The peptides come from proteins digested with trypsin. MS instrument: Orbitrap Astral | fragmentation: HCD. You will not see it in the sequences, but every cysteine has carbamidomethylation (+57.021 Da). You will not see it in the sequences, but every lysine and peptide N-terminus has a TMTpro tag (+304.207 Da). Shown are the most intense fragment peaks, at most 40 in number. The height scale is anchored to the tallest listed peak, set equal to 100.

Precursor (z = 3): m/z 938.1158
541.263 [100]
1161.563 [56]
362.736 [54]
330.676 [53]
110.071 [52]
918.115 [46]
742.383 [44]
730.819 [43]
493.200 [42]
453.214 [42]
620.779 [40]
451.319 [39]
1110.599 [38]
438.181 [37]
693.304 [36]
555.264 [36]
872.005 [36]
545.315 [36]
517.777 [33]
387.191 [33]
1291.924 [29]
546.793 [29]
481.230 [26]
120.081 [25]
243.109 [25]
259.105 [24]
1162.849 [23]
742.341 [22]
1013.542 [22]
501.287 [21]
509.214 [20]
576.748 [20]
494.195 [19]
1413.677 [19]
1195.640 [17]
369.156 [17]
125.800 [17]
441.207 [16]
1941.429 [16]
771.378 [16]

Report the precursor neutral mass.
Using (m/z − 1.00728) × 3, the mass is 2811.326 Da.

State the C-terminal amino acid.
Lysine (K)

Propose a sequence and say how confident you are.
MHSMNGFMYGNQPGLTMCK
Conf.: high

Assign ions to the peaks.
Imm-H 110.071 | Imm-F 120.081 | NQ internal 243.109 | b3++ 330.676 | b4-H2O++ 387.191 | y1 451.319 | b5++ 453.214 | a2 545.315 | y7-H2O++ 546.793 | b7++ 555.264 | b8++ 620.779 | b9-H2O++ 693.304 | b10++ 730.819 | y3 742.383 | y6 1013.542 | y7 1110.599